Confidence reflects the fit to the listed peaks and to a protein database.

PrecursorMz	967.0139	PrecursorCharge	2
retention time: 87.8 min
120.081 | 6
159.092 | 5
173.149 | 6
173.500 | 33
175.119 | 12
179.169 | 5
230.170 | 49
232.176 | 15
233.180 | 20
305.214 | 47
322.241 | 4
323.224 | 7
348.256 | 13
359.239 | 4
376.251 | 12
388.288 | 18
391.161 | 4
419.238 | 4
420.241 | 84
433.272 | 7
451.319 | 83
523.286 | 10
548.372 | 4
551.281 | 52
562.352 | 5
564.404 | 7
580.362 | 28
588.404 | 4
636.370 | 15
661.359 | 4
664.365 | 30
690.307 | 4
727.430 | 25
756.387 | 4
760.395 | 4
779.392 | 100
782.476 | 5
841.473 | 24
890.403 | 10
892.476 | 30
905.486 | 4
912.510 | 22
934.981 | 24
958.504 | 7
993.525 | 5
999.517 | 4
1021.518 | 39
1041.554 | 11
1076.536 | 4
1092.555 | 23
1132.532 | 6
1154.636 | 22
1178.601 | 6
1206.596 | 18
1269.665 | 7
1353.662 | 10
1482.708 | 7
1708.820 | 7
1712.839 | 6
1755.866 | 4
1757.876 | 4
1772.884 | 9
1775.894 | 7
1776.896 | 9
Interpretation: (+304.21)-DMIDLEANFEK(+304.21) 0.99
Mods: a TMTpro tag on the N-terminus and a TMTpro tag on K11 | Molecular formula: C73[13C]14H139N15[15N]4O27S | Theoretical neutral mass: 1932.0160 Da | Bond coverage: 10 of 10 | Source protein: V-type proton ATPase 116 kDa subunit a 1 (Atp6v0a1, P25286) | Location: 93-103 | Taxon: Rattus norvegicus | Measured neutral mass: 1932.013 Da
Assigned peaks: {"120.08": "Imm-F", "305.21": "intact tag", "391.16": "internal NFE", "420.24": "b(1)", "451.32": "y(1)", "523.29": "a(2)", "551.28": "b(2)", "562.35": "y(2)-18", "580.36": "y(2)", "636.37": "a(3)", "664.37": "b(3)", "727.43": "y(3)", "779.39": "b(4)", "841.47": "y(4)", "892.48": "b(5)", "912.51": "y(5)", "958.50": "precursor-17(2+)", "993.53": "a(6)", "1021.52": "b(6)", "1041.55": "y(6)", "1092.56": "b(7)", "1154.64": "y(7)", "1178.60": "a(8)", "1206.60": "b(8)", "1269.67": "y(8)", "1353.66": "b(9)", "1482.71": "b(10)"}

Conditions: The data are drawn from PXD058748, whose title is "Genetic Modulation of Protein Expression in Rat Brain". organism=Rattus norvegicus. Sample details: material: whole brain. The digesting enzyme was trypsin. For these measurements the instrument was Orbitrap Fusion and fragmentation was done by HCD.